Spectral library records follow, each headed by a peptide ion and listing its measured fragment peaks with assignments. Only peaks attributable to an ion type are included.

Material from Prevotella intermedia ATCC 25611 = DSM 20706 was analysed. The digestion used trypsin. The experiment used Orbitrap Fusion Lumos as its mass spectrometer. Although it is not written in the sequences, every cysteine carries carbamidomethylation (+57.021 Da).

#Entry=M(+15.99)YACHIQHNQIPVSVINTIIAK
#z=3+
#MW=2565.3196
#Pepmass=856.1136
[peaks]
110.071  21.2% <immonium H>
129.102  21.9% <y1-H2O>
130.086  8.7% <y1-NH3>
136.076  11.8% <immonium Y>
147.113  13.3% <y1>
169.133  18.8% <int(PV-CO)>
197.128  12.5% <int(PV)>
218.150  14.9% <y2>
243.109  9.4% <int(NQ)>
283.111  18.7% <a2>
311.106  12.4% <b2>
329.181  10.4% <int(INT)>
331.234  11.1% <y3>
380.168  11.4% <int(QHN)>
382.143  14.6% <b3>
383.230  11.9% <int(PVSV)>
496.313  11.2% <int(PVSVI)>
529.220  9.6% <b8²⁺>
545.365  7.1% <y5>
577.858  9.9% <y11²⁺>
586.243  42.4% <b9²⁺>
610.357  12.4% <int(PVSVIN)>
641.760  13.2% <b10-NH3²⁺>
650.272  74.9% <b10²⁺>
659.408  10.4% <y6>
706.815  17.0% <b11²⁺>
772.491  12.9% <y7>
792.312  7.9% <b6>
871.557  8.4% <y8>
920.380  8.9% <b7>
958.595  25.6% <y9>
1154.714  100.0% <y11>
1235.539  8.5% <b10-CH4SO>
1412.615  14.9% <b11>
Probability: 99%

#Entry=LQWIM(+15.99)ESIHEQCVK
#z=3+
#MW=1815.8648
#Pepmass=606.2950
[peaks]
110.071  9.7% <immonium H>
129.102  12.6% <y1-H2O>
130.086  8.3% <y1-NH3>
147.113  21.7% <y1>
159.092  17.1% <immonium W>
214.155  8.5% <a2>
225.123  42.1% <b2-NH3>
242.150  100.0% <b2>
246.181  8.8% <y2>
272.176  56.1% <int(WI-CO)>
277.086  9.3% <int(M(+15.99)E)>
300.171  11.4% <int(WI)>
400.690  22.7% <y6²⁺>
406.212  17.4% <y3>
411.203  7.0% <b3-NH3>
428.229  9.9% <b3>
447.207  9.7% <int(WIM(+15.99))>
500.748  11.4% <y8²⁺>
516.260  5.0% <y4-H2O>
517.245  5.1% <y4-NH3>
534.271  20.3% <y4>
556.265  10.5% <y9-H2O²⁺>
565.269  20.3% <y9²⁺>
638.787  61.3% <y10²⁺>
663.318  48.6% <y5>
695.331  39.8% <y11²⁺>
756.369  32.5% <y12-CH4SO²⁺>
779.855  19.5% <y12-NH3²⁺>
788.369  64.5% <y12²⁺>
800.372  80.6% <y6>
843.886  20.2% <y13-NH3²⁺>
913.452  19.3% <y7>
1000.487  39.5% <y8>
1111.519  9.6% <y9-H2O>
1129.529  39.1% <y9>
1212.566  29.8% <y10-CH4SO>
1276.564  29.1% <y10>
Probability: 99%

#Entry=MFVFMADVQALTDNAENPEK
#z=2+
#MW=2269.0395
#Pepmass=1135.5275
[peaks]
120.081  9.1% <immonium F>
129.102  4.3% <y1-H2O>
147.113  6.2% <y1>
212.103  9.8% <int(NP)>
219.149  10.1% <int(FV-CO)>
227.103  8.6% <int(PE)>
247.144  20.5% <int(FV)>
251.121  66.6% <a2>
258.145  5.5% <y2-H2O>
276.155  5.7% <y2>
279.116  100.0% <b2>
286.140  4.4% <int(ADV)>
318.112  9.9% <int(MAD)>
350.154  11.7% <int(FMA)>
373.208  56.2% <y3>
378.185  72.0% <b3>
394.213  13.4% <int(FVF)>
414.199  10.2% <int(ADVQ)>
449.222  7.7% <int(VFMA)>
465.181  16.4% <int(FMAD)>
469.240  4.6% <y4-H2O>
470.225  9.6% <y4-NH3>
487.251  37.3% <y4>
497.259  8.3% <a4>
525.254  15.1% <b4>
616.293  12.9% <y5>
656.296  5.2% <b5>
687.332  14.7% <y6>
727.333  5.3% <b6>
784.348  5.8% <y7-NH3>
801.375  30.2% <y7>
842.358  9.6% <b7>
916.404  15.8% <y8>
941.422  4.7% <b8>
1017.449  43.4% <y9>
1130.533  34.3% <y10>
1183.552  4.6% <y11-H2O>
1184.546  5.2% <y11-NH3>
1201.571  40.1% <y11>
1311.615  7.0% <y12-H2O>
1312.604  23.3% <y12-NH3>
1329.628  26.3% <y12>
1428.698  18.4% <y13>
1543.724  20.0% <y14>
1614.762  21.8% <y15>
1745.802  10.7% <y16>
1892.873  5.6% <y17>
Probability: 99%

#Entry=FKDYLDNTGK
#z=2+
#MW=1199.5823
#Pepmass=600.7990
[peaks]
86.096  1.2% <immonium L/I>
120.081  15.4% <immonium F>
129.102  100.0% <y1-H2O>
130.086  2.0% <y1-NH3>
136.076  2.8% <immonium Y>
147.113  4.6% <y1>
186.124  1.4% <y2-H2O>
204.134  8.5% <y2>
244.129  2.0% <int(KD)>
251.102  1.7% <int(DY-CO)>
259.144  4.2% <b2-NH3>
276.171  18.6% <b2>
279.098  4.2% <int(DY)>
305.182  8.5% <y3>
331.125  1.4% <int(DNT)>
343.161  1.5% <int(LDN)>
373.187  2.0% <b3-H2O>
391.198  11.8% <b3>
392.181  2.0% <int(DYL)>
401.215  1.3% <y4-H2O>
402.198  3.4% <y4-NH3>
419.225  14.7% <y4>
507.210  2.0% <int(DYLD)>
516.245  1.7% <y5-H2O>
517.226  2.9% <y5-NH3>
518.260  1.2% <y9-H2O²⁺>
518.752  5.8% <y9-NH3²⁺>
526.266  2.2% <a4>
527.265  24.5% <y9²⁺>
534.252  17.0% <y5>
554.260  1.9% <b4>
591.795  3.1% <prec-H2O²⁺>
629.330  1.2% <y6-H2O>
639.350  1.3% <a5>
647.336  17.8% <y6>
667.345  2.0% <b5>
782.372  2.3% <b6>
792.387  1.4% <y7-H2O>
810.399  25.3% <y7>
907.415  6.4% <y8-H2O>
908.405  6.6% <y8-NH3>
925.426  89.1% <y8>
1053.519  4.6% <y9>
Probability: 99%